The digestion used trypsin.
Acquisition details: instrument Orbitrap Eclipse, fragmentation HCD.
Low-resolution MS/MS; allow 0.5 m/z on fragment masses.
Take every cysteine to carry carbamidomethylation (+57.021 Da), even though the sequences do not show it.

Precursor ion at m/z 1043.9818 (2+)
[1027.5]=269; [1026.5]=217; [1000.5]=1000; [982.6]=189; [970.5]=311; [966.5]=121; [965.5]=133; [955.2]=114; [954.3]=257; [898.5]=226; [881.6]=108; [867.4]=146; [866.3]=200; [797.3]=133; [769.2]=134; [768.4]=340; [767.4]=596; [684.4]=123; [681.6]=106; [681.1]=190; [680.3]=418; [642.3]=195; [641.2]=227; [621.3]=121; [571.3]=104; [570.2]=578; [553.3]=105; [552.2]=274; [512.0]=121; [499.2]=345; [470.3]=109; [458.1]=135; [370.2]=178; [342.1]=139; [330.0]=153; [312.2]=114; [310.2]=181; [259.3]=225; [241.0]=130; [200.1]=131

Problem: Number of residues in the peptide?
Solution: 20 residues long.

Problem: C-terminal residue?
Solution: Lysine, symbol K.

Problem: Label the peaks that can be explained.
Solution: y2 = 310.2 | y4 = 512.0 | y6 = 680.3 | y7 = 767.4 | y8 = 866.3 | y9 = 965.5 | b2 = 241.0 | b3 = 370.2 | b4 = 499.2 | b5 = 570.2 | b6 = 641.2 | b9 = 954.3 | b5-H2O = 552.2 | a3 = 342.1 | b5 13C = 571.3 | y6 13C = 681.1 | y7 13C = 768.4 | b9 13C = 955.2

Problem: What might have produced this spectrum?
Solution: {"[Gln->pyro-Glu]-QEEEAAQQGPAVVSPASDYK": 0.99}

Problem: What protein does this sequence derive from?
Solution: Sperm-associated antigen 7 (Spag7, Q7TNE3), residues 145 to 164.